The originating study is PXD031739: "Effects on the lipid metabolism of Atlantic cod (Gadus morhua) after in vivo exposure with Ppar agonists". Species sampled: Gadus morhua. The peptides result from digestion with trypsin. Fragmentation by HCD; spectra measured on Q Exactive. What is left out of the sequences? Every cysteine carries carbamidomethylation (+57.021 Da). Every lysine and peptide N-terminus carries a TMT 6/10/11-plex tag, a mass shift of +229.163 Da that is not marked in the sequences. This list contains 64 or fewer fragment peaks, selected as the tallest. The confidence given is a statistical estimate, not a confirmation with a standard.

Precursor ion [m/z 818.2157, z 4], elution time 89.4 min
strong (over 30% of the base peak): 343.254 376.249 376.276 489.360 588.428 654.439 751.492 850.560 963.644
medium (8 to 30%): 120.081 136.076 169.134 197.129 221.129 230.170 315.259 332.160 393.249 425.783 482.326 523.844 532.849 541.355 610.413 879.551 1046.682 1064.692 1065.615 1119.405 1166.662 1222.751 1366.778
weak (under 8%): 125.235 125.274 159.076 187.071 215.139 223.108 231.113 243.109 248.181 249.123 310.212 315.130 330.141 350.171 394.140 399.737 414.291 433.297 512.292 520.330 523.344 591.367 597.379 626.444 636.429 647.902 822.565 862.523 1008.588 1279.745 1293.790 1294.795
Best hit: IPTLPVITFTVGGQSYSLTGEQYVLK (confident)
PTMs: only the fixed ones
Theoretical neutral mass: 3268.8365 Da
Precursor error: -0.8 ppm
Intensity explained: 82%
Backbone bonds with an ion: 17 of 25
Source protein: Cathepsin D (ctsd, A0A8C5AVS9)
Species: Gadus morhua
Measured neutral mass: 3268.834 Da
Fragment annotation: {"y1 +K": 376.276, "y2 +L": 489.360, "y3 +V": 588.428, "y4^2 +Y": 376.249, "y5 +Q": 879.551, "y6 +E": 1008.588, "y7 +G": 1065.615, "y8 +T": 1166.662, "y9 +L": 1279.745, "y10 +S": 1366.778, "b1 +I": 343.254, "b3 +PT": 541.355, "b4 +L": 654.439, "b5 +P": 751.492, "b6 +V": 850.560, "b7 +I": 963.644, "b8 +T": 1064.692, "y5-NH3": 862.523, "b3-H2O": 523.344, "b4-H2O": 636.429, "b8-H2O": 1046.682, "b10-H2O": 1294.795, "a1": 315.259, "a4": 626.444, "a6": 822.565, "internal TG": 159.076, "internal PV-CO": 169.134, "internal GE": 187.071, "internal PV": 197.129, "internal TL": 215.139, "internal TF-CO": 221.129, "internal TF-H2O": 231.113, "internal GGQ": 243.109, "internal TF": 249.123, "internal LPV": 310.212, "internal GEQ": 315.130, "internal GGQS": 330.141, "internal TFT-H2O": 332.160, "internal TFT": 350.171, "Imm-F": 120.081, "Imm-Y": 136.076, "whole tag": 230.170}